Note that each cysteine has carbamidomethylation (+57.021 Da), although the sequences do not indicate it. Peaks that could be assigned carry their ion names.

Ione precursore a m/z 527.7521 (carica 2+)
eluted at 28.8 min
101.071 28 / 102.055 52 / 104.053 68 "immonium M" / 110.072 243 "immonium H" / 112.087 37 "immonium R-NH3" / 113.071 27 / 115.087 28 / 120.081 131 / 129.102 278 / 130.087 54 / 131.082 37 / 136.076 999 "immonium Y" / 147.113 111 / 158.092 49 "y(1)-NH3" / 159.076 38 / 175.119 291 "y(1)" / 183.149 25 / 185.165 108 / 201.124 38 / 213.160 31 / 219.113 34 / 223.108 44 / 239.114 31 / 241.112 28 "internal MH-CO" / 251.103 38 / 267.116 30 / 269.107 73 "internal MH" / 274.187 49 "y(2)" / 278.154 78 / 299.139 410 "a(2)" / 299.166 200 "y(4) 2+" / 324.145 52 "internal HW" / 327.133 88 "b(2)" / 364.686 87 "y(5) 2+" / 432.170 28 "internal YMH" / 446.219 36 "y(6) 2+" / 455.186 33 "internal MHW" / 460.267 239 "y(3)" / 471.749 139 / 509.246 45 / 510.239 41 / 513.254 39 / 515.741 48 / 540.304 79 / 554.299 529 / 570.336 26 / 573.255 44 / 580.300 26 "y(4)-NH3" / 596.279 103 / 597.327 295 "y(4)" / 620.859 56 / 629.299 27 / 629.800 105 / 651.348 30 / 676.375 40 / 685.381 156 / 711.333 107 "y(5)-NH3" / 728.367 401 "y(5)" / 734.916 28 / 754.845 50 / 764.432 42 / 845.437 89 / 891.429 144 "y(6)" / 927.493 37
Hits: {"YYMHWVR": "very strong, 99%"}
PTMs: none
Monoisotopic mass: 1053.4855 Da
Error: +4.0 ppm
Intensity explained: 57%
Bonds covered: 6 of 6
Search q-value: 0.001
Order not shown by the fragments: none

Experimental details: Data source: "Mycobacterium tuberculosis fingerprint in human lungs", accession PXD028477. Species listed for the study: Homo sapiens and Mycobacterium tuberculosis H37Rv. Sample details: material: exhaled breath condensate; extract: total protein, trypsin digest. The sample was digested using trypsin. Source instrument: Q Exactive HF-X.